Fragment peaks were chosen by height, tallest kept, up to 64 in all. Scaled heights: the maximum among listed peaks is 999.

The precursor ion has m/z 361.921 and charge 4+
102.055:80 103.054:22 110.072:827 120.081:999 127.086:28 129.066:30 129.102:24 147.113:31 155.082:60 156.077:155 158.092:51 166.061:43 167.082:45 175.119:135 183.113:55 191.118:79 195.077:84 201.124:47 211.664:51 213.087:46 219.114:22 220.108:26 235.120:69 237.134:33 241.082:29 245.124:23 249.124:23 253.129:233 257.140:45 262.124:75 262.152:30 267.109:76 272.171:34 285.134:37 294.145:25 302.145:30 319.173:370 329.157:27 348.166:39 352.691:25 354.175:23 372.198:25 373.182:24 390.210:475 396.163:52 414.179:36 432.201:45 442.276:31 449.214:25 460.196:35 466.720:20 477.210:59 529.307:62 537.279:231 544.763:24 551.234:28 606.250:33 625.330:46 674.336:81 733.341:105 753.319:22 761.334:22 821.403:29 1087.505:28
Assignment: EEVHEFHFAGSR
Match confidence: 99%
Molecular formula: C64H89N19O20
Monoisotopic mass: 1443.6531 Da
Intensity explained: 71%
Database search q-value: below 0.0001
From protein: Putative competence-damage inducible protein (cinA, P46323)
Protein positions: 383-394
Protein's organism: Bacillus subtilis
Neutral mass: 1443.655 Da
Order not shown by the fragments: E1-V3, H4-E5
Ions assigned:
mz,ion
120.081,imm. F
110.072,imm. H
390.210,y4
319.173,y3
537.279,y5
175.119,y1
674.336,y6
102.055,a1
191.118,int(FA-28)
267.109,int(HE)
477.210,b4-18
158.092,y1-17
432.201,int(FHF)
257.140,int(FH-28)
285.134,int(FH)
414.179,int(HEF)
606.250,b5-18
237.134,int(VH)
129.066,int(AG)
262.152,y2
302.145,y3-17
821.403,y7
241.082,b2-18
551.234,int(HEFH)
1087.505,y9
329.157,y6-17(2+)
372.198,y4-18
373.182,y4-17
245.124,y2-17
219.114,int(FA)
753.319,b6-18
466.720,y8-18(2+)

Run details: The sample is from Bacillus subtilis subsp. subtilis str. 168. Conditions of this sample: strain: 168. The sample was digested using trypsin. Spectrometer: Q Exactive.